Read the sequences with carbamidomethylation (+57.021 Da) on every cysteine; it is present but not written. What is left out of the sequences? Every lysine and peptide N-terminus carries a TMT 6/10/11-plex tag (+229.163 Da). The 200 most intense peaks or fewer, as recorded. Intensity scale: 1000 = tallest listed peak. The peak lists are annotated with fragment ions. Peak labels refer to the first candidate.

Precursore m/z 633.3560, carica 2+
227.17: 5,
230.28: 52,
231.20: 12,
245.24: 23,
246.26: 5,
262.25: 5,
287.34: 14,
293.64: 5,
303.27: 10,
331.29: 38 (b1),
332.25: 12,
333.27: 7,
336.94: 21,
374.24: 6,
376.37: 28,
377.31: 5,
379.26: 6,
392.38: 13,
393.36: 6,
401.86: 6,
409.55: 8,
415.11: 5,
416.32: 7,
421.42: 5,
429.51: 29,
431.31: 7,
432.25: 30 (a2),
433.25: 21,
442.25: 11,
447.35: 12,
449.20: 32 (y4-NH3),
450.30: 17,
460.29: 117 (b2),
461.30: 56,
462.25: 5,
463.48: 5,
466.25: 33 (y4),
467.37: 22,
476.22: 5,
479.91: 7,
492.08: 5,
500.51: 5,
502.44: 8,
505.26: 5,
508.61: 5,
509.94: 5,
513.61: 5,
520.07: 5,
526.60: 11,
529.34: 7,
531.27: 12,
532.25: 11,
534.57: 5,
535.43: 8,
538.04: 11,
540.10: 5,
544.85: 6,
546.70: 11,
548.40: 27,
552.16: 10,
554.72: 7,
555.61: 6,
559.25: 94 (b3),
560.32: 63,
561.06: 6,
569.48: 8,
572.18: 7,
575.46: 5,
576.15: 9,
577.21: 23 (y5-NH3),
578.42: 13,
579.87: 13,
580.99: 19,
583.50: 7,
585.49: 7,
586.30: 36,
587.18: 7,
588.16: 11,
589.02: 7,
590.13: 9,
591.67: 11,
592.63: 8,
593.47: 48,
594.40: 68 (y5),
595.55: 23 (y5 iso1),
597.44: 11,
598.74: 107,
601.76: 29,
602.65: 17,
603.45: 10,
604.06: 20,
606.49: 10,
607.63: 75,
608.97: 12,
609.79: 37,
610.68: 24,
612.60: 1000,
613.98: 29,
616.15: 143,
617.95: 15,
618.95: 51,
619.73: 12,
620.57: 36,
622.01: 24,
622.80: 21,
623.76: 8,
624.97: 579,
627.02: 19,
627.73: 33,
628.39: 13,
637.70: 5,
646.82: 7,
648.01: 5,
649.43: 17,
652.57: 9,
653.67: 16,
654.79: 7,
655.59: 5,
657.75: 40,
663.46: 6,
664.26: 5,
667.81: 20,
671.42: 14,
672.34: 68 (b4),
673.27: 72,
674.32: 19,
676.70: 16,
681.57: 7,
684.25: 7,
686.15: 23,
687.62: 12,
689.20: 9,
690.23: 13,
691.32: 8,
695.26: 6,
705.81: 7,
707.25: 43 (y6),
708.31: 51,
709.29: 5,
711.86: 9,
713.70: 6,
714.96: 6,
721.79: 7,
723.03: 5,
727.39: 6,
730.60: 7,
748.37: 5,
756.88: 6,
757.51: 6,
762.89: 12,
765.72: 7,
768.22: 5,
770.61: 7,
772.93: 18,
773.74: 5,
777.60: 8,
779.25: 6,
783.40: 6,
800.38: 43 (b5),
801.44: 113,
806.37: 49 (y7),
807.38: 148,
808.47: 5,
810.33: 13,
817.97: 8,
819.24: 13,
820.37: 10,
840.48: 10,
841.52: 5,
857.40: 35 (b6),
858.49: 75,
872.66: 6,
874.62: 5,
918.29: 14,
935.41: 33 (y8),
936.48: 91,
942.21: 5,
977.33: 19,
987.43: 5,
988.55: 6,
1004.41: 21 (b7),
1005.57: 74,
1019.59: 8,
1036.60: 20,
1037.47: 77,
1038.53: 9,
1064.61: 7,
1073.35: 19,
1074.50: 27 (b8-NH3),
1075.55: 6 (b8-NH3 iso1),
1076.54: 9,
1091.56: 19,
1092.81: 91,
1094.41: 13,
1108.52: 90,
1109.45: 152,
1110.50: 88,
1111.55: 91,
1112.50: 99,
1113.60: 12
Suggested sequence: TEVLQGFSR
Chance of being right: 99%
Modifications: only the fixed ones
Calculated mass: 1264.6978 Da
Error: -0.3 ppm
Share of listed intensity explained: 13%
Cleavages seen: 7 of 8
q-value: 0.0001

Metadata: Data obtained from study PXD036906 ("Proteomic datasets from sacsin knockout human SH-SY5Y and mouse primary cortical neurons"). Taxon: Mus musculus. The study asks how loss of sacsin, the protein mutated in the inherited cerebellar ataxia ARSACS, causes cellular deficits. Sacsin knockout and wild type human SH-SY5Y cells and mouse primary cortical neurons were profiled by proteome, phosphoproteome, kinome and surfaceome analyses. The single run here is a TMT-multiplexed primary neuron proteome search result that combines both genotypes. Peptides were generated by digestion with trypsin. Fragmentation technique: CID. The fragment scans are low resolution (about ±0.5 m/z).